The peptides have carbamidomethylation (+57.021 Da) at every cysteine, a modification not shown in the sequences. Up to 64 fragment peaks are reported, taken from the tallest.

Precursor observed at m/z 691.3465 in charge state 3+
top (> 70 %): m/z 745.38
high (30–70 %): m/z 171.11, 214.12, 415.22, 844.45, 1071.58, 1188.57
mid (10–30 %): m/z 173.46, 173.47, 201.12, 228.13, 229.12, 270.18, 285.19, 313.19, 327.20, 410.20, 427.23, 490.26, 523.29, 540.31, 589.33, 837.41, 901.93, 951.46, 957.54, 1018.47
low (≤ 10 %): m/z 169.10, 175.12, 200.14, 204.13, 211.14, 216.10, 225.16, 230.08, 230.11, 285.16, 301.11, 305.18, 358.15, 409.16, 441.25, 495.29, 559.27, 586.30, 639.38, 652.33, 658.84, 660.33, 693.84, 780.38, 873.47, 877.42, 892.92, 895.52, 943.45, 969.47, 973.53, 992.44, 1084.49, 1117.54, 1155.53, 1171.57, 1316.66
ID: AVVENGWKPVDCQVGQTGK
Assignment confidence: 0.99
Could also be: none
PTMs: only the fixed ones
Formula: C89H142N26O29S
Error: +1.0 ppm
Matched intensity: 31%
Cleavages seen: 12 of 18
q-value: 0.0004
Neutral mass: 2071.018 Da
Order taken from the database: A1-V2, G6-W7, P9-V10, C12-Q13, G15-Q16, G18-K19
Fragment assignments: 204.13: y2 | 305.18: y3 | 490.26: y5 | 589.33: y6 | 877.42: y8 | 992.44: y9 | 1188.57: y11 | 1316.66: y12 | 658.84: y12^2+ | 780.38: y14^2+ | 837.41: y15^2+ | 901.93: y16^2+ | 951.46: y17^2+ | 171.11: b2 | 270.18: b3 | 892.92: y16-18^2+ | 285.16: int QVG | 301.11: int ENG | 358.15: int NGW

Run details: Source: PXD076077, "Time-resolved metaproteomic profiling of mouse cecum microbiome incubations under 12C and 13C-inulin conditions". The proteins were cleaved with trypsin. Instrument = Orbitrap Fusion; fragmentation = HCD.